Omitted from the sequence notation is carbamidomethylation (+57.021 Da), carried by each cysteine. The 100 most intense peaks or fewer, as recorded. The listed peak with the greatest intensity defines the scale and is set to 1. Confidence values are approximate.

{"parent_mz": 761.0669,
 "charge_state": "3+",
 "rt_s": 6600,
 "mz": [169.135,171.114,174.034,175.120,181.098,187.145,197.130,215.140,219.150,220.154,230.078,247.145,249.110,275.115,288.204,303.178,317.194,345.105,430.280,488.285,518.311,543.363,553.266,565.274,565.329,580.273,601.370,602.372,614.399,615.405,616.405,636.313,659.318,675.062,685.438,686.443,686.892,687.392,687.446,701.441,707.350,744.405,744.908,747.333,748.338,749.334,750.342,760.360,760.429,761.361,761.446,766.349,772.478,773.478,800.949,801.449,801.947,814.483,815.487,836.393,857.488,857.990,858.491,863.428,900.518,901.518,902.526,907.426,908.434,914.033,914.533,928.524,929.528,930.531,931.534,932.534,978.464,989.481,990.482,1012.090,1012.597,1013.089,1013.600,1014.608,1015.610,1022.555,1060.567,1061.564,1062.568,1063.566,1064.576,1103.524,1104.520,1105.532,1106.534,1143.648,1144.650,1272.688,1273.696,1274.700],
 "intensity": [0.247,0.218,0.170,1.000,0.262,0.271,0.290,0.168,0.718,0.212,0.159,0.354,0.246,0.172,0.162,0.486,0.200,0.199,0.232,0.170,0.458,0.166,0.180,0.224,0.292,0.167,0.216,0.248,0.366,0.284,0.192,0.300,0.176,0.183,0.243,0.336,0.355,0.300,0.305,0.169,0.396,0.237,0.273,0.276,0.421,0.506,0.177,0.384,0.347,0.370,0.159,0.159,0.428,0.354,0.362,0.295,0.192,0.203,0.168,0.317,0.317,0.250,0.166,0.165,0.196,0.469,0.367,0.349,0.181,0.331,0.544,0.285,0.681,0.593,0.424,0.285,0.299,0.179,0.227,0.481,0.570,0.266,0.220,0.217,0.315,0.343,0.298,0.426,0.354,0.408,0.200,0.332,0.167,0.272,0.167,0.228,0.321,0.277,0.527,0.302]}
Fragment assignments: y1 +R at 175.120 | y2 +Q at 303.178 | y4 +FD at 565.274 | y5 +A at 636.313 | y6 +A at 707.350 | y7 +E at 836.393 | y8 +A at 907.426 | y9 +A at 978.464 | b11 at 1022.555 | a2 at 215.140 | y8 M+1 at 908.434
Best match: LEGLLGPGLDGPLAAAEAAFDQR (prob. 90%)
Chemical formula: C101H161N27O33
Error: +1.7 ppm
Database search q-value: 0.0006
Protein's organism: Chlamydomonas reinhardtii
Measured neutral mass: 2280.179 Da

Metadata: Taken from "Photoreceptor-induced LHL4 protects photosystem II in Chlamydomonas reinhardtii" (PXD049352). organism=Chlamydomonas reinhardtii. The study examines how the LHC-like protein LHL4, induced by UV-B and blue light photoreceptor signalling in Chlamydomonas reinhardtii, protects photosystem II under light stress. Crosslinking mass spectrometry was applied to LHL4-containing blue native gel bands from thylakoids to map its interaction with monomeric photosystem II core complexes. Peptides were generated by digestion with trypsin. Instrument used: Orbitrap Exploris 480.